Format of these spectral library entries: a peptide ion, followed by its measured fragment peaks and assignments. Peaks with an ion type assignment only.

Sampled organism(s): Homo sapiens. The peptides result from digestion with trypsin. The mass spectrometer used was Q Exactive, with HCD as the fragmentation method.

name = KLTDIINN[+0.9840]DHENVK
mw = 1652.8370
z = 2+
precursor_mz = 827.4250
#m/z	intensity	Ion
101.108	78	a1
110.071	84	immonium H
129.102	999	y1-H2O
147.112	116	y1
224.175	99	b2-H2O
242.186	196	b2
246.181	102	y2
330.165	258	internal-LTD
343.233	139	b3
360.224	282	y3
440.250	106	b4-H2O
443.248	143	internal-LTDI
458.260	359	b4
480.219	71	internal-HENV
489.266	146	y4
543.349	216	a5
553.333	71	b5-H2O
571.344	341	b5
626.324	623	y5
647.814	134	b11++
656.432	132	a6
684.427	251	b6
695.831	69	b12-H2O++
696.327	95	b12-NH3++
704.837	586	b12++
706.834	187	y12++
741.350	491	y6
754.371	266	b13++
763.375	119	y13++
798.471	112	b7
818.418	365	p-H2O++
818.915	407	p-NH3++
839.351	73	y7-NH3
856.377	474	y7
913.498	212	b8
952.406	115	y8-H2O
953.393	141	y8-NH3
970.420	809	y8
1028.522	215	b9
1065.495	98	y9-H2O
1066.484	106	y9-NH3
1083.503	844	y9
1196.587	317	y10
1294.618	178	b11
1311.616	280	y11
1394.652	94	y12-H2O
1395.643	98	y12-NH3
1412.661	525	y12
1525.750	190	y13
END
Confidence: 0.99

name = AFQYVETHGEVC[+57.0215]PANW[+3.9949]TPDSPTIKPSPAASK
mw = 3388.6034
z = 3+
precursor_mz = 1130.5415
#m/z	intensity	Ion
101.071	74	immonium Q
129.102	89	y1-H2O
147.113	39	y1
234.145	32	y2
283.139	93	internal-PAN
300.119	35	internal-PDS
305.124	98	internal-NW[+3.9949]
347.171	163	b3
473.214	90	internal-PANW[+3.9949]
473.274	63	y5
510.235	82	b4
548.823	37	y11++
574.259	41	internal-PANW[+3.9949]T
592.336	130	y12++
609.300	90	b5
639.342	76	y7-H2O
657.354	351	y7
689.370	36	y14-H2O++
698.377	303	y14++
748.900	34	y15++
785.445	289	y8
852.371	36	b15++
976.449	41	b8
985.001	46	y19++
1065.020	33	y20++
1096.631	222	y11
1124.534	34	p-H2O+++
1162.504	149	b10
1183.665	192	y12
1261.581	271	b11
1276.111	49	y24++
1298.695	74	y13
1377.733	43	y14-H2O
1395.747	999	y14
1421.611	406	b12
1496.793	151	y15
1589.702	127	b14
1703.740	39	b15
1893.816	41	b16
1994.856	39	b17
END
Confidence: 0.90

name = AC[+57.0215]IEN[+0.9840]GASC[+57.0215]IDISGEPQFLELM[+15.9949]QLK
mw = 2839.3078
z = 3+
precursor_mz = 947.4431
#m/z	intensity	Ion
102.055	121	immonium E
120.081	109	immonium F
129.102	106	y1-H2O
130.086	79	y1-NH3
145.061	89	internal-SG
147.112	200	y1
187.071	88	internal-GE
198.124	134	internal-PQ-CO
201.123	107	internal-IS
226.118	653	internal-PQ
229.118	85	internal-ID
232.075	544	b2
260.197	76	y2
274.103	159	internal-SGE
345.159	206	b3
373.187	209	internal-PQF
388.254	82	y3
389.150	111	internal-C[+57.0215]ID
403.164	77	internal-C[+57.0215]IE
471.291	70	y4-CH4SO
474.200	167	b4
476.179	128	internal-SC[+57.0215]ID
486.270	66	internal-PQFL
535.290	250	y4
574.313	71	y9-H2O++
584.376	93	y5-CH4SO
599.844	105	y10-CH4SO++
615.312	116	internal-PQFLE
623.330	99	y10-NH3++
631.843	750	y10++
648.374	289	y5
713.418	140	y6-CH4SO
717.281	158	b7
728.396	70	internal-PQFLEL
777.416	440	y6
786.305	69	b8-H2O
804.312	94	b8
826.502	158	y7-CH4SO
890.499	426	y7
964.347	121	b9
973.570	255	y8-CH4SO
1037.567	633	y8
1077.427	91	b10
1165.628	86	y9
1192.458	316	b11
1198.680	523	y10-CH4SO
1262.679	999	y10
1305.538	88	b12
1448.743	142	y12
1471.775	92	y13-CH4SO
1535.777	172	y13
1578.641	89	b15
END
Confidence: 0.95

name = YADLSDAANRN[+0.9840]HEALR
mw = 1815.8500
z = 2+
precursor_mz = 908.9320
#m/z	intensity	Ion
136.075	47	immonium Y
175.119	381	y1
350.134	112	b3
359.240	253	y3
568.284	43	y10-NH3++
576.796	999	y10++
625.340	821	y5
634.307	57	y11++
725.361	62	y13-H2O++
725.856	76	y13-NH3++
729.814	62	b13++
734.366	991	y13++
740.367	83	y6
765.328	82	b14++
791.883	103	y14++
821.876	45	b15++
899.925	486	p-H2O++
900.420	751	p-NH3++
993.486	42	y8-NH3
1064.520	59	y9-NH3
1192.521	683	b11
1329.579	48	b12
1337.611	83	y12-NH3
1458.622	116	b13
1614.747	59	a15
1642.740	149	b15
END
Confidence: 0.99